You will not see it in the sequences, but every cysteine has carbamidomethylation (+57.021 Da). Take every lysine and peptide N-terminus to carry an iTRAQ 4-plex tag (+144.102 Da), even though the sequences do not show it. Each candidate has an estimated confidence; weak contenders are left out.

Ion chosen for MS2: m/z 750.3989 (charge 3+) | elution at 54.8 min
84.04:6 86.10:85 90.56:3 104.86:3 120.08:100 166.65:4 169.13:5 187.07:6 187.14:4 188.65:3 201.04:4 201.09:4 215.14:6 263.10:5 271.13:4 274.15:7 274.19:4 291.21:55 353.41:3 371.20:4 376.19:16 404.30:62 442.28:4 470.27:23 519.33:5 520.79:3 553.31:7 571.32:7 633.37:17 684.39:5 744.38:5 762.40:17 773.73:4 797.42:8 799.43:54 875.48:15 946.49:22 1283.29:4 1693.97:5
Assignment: EPVTLDFLDAELENDIK, 0.99
Mods: only the fixed ones
Molecular formula: C95[13C]6H161N21[15N]2O34
Calculated monoisotopic mass: 2248.1718 Da
Mass error: +1.4 ppm
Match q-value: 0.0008
Neutral mass: 2248.175 Da
Identified fragments:
* 291.21 = y1 +K
* 404.30 = y2 +I
* 519.33 = y3 +D
* 633.37 = y4 +N
* 762.40 = y5 +E
* 875.48 = y6 +L
* 274.15 = b1 +E
* 371.20 = b2 +P
* 470.27 = b3 +V
* 571.32 = b4 +T
* 799.43 = b6 +LD
* 946.49 = b7 +F
* 274.19 = y1-NH3
* 553.31 = b4-H2O
* 442.28 = a3
* 744.38 = prec-H2O(3+)
* 187.07 = int(DA)
* 187.14 = int(TL-CO)
* 201.09 = int(AE)
* 215.14 = int(TL)
* 263.10 = int(DF)
* 376.19 = int(LDF)
* 84.04 = imm E-H2O
* 86.10 = imm L/I
* 120.08 = imm F

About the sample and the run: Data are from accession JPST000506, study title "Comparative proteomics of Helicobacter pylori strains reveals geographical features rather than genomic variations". Protease for the digest: trypsin.